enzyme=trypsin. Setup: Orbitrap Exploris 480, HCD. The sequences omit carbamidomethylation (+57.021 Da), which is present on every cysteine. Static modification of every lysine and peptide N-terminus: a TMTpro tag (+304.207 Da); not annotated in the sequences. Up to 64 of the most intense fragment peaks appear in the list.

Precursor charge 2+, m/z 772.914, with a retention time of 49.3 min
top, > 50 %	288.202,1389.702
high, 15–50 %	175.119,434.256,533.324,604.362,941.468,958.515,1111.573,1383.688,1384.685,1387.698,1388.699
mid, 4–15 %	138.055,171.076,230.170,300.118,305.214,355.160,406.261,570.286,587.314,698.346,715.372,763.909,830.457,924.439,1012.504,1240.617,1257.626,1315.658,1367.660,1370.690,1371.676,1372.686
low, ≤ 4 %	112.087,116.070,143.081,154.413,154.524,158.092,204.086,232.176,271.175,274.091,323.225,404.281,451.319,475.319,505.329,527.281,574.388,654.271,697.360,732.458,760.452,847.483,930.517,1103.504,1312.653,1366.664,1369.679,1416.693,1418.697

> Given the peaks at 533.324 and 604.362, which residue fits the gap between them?
The two peaks differ by 71.038; this matches alanine (A), residue mass 71.037.

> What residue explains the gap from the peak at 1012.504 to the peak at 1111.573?
The separation is 99.069, consistent with valine (V) at residue mass 99.068.

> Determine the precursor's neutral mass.
1543.813 Da. Working: subtract the proton mass 1.00728 from the m/z, then multiply by 2.

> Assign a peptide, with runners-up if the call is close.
{"EVAPEQPSDLR": "firm, 99%"}

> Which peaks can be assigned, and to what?
288.202 [y_2]; 604.362 [b_3]; 434.256 [b_1]; 175.119 [y_1]; 533.324 [b_2]; 1111.573 [y_10]; 941.468 [y_8]; 958.515 [b_6]; 715.372 [y_6]; 1012.504 [y_9]; 830.457 [b_5]; 1257.626 [b_9]; 587.314 [y_5]; 570.286 [y_5-17]; 355.160 [internal-PEQ]; 305.214 [tag ion]; 406.261 [a_1]; 924.439 [y_8-17]; 300.118 [internal-PSD]; 698.346 [y_6-17]; 763.909 [precursor-18(2+)]; 654.271 [internal-PEQPSD]; 158.092 [y_1-17]; 930.517 [a_6]; 505.329 [a_2]; 271.175 [y_2-17]; 697.360 [y_6-18]; 112.087 [Imm-R-17]

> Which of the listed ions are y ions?
y1, y2, y5, y6, y8, y9 and y10.

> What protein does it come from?
Matrix metalloproteinase-23 (MMP23B, O75900), residues 131 to 141.

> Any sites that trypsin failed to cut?
It has none.